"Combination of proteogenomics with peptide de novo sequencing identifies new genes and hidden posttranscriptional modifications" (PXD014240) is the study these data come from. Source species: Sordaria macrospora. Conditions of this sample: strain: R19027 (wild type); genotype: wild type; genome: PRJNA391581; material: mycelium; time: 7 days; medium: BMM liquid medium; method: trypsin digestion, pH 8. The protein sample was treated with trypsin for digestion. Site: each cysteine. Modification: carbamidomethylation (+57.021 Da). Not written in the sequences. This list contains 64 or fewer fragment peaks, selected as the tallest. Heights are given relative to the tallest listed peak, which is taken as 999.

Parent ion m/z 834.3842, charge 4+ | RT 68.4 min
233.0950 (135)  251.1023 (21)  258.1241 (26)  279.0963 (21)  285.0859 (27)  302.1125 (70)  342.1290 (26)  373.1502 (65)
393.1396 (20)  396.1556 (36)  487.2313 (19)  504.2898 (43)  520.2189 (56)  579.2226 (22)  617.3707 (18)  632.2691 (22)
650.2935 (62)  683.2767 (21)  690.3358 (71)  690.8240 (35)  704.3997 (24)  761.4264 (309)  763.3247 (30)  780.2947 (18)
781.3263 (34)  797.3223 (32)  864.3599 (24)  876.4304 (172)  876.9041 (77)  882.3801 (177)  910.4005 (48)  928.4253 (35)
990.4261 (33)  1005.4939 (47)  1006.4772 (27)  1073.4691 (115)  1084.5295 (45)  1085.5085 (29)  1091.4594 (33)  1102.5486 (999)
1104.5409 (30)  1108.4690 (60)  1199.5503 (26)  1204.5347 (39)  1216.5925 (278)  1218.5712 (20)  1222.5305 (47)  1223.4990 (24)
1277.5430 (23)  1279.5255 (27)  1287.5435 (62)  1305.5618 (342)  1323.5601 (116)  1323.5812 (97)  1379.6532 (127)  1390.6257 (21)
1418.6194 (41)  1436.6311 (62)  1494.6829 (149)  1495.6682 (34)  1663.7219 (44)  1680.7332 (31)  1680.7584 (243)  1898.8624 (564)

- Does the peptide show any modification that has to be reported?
  None.

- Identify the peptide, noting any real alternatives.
  TMYFTHTPENTIFAWDYNPEDGSLSNKR
Estimated probability: 0.99

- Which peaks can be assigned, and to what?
  504.29  y4+
617.37  y5+
704.40  y6+
761.43  y7+
1005.49  y9+
1102.55  y10+
1216.59  y11+
1379.65  y12+
690.34  y12++
1494.68  y13+
1680.76  y14+
1898.86  y16+
1006.48  y17++
233.10  b2+
396.16  b3+
781.33  b6+
882.38  b7+
1108.47  b9+
1222.53  b10+
1323.56  b11+
1436.63  b12+
1287.54  b21++
1084.53  y10-H2O+
1085.51  y10-NH3+
1199.55  y11-NH3+
1663.72  y14-NH3+
1218.57  y21-NH3++
763.32  b6-H2O+
864.36  b7-H2O+
1305.56  b11-H2O+
1418.62  b12-H2O+
251.10  internal DY-CO
258.12  internal AW
279.10  internal DY
302.11  internal WD
342.13  internal PED
373.15  internal AWD
393.14  internal DYN
487.23  internal FTHT
520.22  internal FAWD
579.22  internal WDYN

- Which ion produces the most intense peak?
  At m/z 1102.5486: y10+, corresponding to the last 10 residues (PEDGSLSNKR), charge 1+.

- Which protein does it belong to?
  SMP-30/Gluconolactonase/LRE-like region domain-containing protein (SMACR_06488, A0A8S8ZM65), residues 175 to 202.

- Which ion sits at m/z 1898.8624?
  What appears at m/z 1898.8624 is y16+, namely the last 16 residues (FAWDYNPEDGSLSNKR), charge 1+.

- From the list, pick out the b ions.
  b2, b3, b6, b7, b9, b10, b11, b12 and b21.